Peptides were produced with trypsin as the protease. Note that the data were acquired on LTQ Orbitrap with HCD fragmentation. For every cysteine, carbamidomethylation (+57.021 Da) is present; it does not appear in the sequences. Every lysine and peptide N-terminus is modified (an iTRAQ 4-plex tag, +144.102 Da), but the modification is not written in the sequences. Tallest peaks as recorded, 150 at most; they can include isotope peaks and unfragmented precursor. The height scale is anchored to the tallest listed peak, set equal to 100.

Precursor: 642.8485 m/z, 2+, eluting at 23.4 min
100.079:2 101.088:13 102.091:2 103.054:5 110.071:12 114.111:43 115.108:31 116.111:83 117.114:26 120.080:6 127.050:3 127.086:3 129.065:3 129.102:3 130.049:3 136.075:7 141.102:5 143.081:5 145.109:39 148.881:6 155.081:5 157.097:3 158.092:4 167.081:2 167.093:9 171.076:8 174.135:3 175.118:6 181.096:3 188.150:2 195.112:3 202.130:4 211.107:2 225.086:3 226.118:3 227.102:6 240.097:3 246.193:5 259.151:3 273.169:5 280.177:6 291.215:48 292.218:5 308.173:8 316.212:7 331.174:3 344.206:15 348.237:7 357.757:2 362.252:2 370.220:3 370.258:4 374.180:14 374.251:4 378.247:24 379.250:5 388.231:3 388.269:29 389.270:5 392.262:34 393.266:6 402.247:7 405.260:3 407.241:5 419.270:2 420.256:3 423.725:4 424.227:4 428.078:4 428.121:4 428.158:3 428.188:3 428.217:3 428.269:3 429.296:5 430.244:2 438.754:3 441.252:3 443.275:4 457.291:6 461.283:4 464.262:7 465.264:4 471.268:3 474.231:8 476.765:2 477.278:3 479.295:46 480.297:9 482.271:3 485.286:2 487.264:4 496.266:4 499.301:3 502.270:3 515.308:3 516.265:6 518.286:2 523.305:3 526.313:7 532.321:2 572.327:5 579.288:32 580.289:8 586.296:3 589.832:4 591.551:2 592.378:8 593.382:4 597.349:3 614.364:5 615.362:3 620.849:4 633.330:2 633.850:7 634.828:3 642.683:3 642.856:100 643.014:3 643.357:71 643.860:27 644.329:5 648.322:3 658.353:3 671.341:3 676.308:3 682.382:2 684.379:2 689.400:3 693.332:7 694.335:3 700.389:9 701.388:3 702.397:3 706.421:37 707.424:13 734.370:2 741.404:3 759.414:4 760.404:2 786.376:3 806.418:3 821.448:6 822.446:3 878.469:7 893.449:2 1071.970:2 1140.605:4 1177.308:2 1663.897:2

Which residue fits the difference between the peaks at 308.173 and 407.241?
Gap 99.068: valine (V), residue mass 99.068.

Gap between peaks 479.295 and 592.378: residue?
gap=113.083; residue=leucine or isoleucine (L/I); residue mass=113.084

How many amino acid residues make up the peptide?
Number of residues: 9.

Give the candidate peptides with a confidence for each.
YVGN[Deamidated]NISTK
Estimated confidence: 90%

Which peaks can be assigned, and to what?
reporter ion at 114.11 | reporter ion at 115.11 | reporter ion at 116.11 | reporter ion at 117.11 | imm Y at 136.08 | intact tag at 145.11 | a1 at 280.18 | y1 at 291.22 | y1 iso1 at 292.22 | b1 at 308.17 | y2-H2O at 374.25 | y2 at 392.26 | y2 iso1 at 393.27 | b2 at 407.24 | y3-H2O at 461.28 | b3 at 464.26 | b3 iso1 at 465.26 | y3 at 479.30 | y3 iso1 at 480.30 | b4 at 579.29 | b4 iso1 at 580.29 | y4 at 592.38 | y4 iso1 at 593.38 | precursor-H2O++ at 633.85 | precursor++ at 642.86 | precursor++ iso1 at 643.36 | precursor++ iso2 at 643.86 | b5-NH3 at 676.31 | y5-NH3 at 689.40 | b5 at 693.33 | b5 iso1 at 694.34 | y5 at 706.42 | y5 iso1 at 707.42 | b6 at 806.42 | y6 at 821.45 | y6 iso1 at 822.45 | y7 at 878.47 | b7 at 893.45

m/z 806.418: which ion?
You are looking at b6 at m/z 806.418, which corresponds to the first 6 residues (YVGNNI), charge 1+.